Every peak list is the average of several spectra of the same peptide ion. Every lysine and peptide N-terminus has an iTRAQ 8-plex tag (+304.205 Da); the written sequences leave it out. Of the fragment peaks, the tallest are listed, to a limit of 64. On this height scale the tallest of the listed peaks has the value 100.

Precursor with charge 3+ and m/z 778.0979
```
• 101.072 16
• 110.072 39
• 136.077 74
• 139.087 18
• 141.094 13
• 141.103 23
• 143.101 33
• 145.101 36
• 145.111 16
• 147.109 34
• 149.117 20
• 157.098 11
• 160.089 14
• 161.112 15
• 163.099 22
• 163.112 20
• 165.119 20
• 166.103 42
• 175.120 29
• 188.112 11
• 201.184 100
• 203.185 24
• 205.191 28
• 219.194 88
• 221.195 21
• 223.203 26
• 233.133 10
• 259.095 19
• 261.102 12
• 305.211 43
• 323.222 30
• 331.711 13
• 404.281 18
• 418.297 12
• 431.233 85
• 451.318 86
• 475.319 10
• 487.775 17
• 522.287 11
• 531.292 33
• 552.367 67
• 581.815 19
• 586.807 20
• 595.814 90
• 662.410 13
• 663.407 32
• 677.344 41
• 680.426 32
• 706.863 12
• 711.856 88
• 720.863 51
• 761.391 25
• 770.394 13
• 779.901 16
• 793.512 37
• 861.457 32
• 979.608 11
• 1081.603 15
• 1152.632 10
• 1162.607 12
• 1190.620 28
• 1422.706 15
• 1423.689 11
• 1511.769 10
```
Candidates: {"RMPGDLSEYSVIQTK": "confident, 99%"}
Elemental formula: C88[13C]14H170N26[15N]2O31S; Share of listed intensity explained: 53%; Organism: Escherichia coli; Stretches of unproven order: R1-D5
Peak annotations:
```
• 101.072 16 "imm. Q"
• 110.072 39 "unassigned"
• 136.077 74 "imm. Y"
• 139.087 18 "unassigned"
• 141.094 13 "unassigned"
• 141.103 23 "unassigned"
• 143.101 33 "unassigned"
• 145.101 36 "unassigned"
• 145.111 16 "unassigned"
• 147.109 34 "unassigned"
• 149.117 20 "unassigned"
• 157.098 11 "unassigned"
• 160.089 14 "unassigned"
• 161.112 15 "unassigned"
• 163.099 22 "unassigned"
• 163.112 20 "unassigned"
• 165.119 20 "unassigned"
• 166.103 42 "unassigned"
• 175.120 29 "unassigned"
• 188.112 11 "unassigned"
• 201.184 100 "unassigned"
• 203.185 24 "unassigned"
• 205.191 28 "unassigned"
• 219.194 88 "unassigned"
• 221.195 21 "unassigned"
• 223.203 26 "unassigned"
• 233.133 10 "unassigned"
• 259.095 19 "unassigned"
• 261.102 12 "unassigned"
• 305.211 43 "cleaved tag"
• 323.222 30 "unassigned"
• 331.711 13 "y(3)-H2O^2+"
• 404.281 18 "unassigned"
• 418.297 12 "unassigned"
• 431.233 85 "b(5)^2+"
• 451.318 86 "y(1)"
• 475.319 10 "unassigned"
• 487.775 17 "b(6)^2+"
• 522.287 11 "b(7)-H2O^2+"
• 531.292 33 "b(7)^2+"
• 552.367 67 "y(2)"
• 581.815 19 "unassigned"
• 586.807 20 "b(8)-H2O^2+"
• 595.814 90 "b(8)^2+"
• 662.410 13 "y(3)-H2O"
• 663.407 32 "y(3)-NH3"
• 677.344 41 "b(9)^2+"
• 680.426 32 "y(3)"
• 706.863 12 "unassigned"
• 711.856 88 "b(10)-H2O^2+"
• 720.863 51 "b(10)^2+"
• 761.391 25 "b(11)-H2O^2+"
• 770.394 13 "b(11)^2+"
• 779.901 16 "unassigned"
• 793.512 37 "y(4)"
• 861.457 32 "b(5)"
• 979.608 11 "y(6)"
• 1081.603 15 "unassigned"
• 1152.632 10 "unassigned"
• 1162.607 12 "a(8)"
• 1190.620 28 "b(8)"
• 1422.706 15 "b(10)-H2O"
• 1423.689 11 "b(10)-NH3"
• 1511.769 10 "unassigned"
```

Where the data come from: Species sampled: Escherichia coli. Fragmentation was carried out by HCD.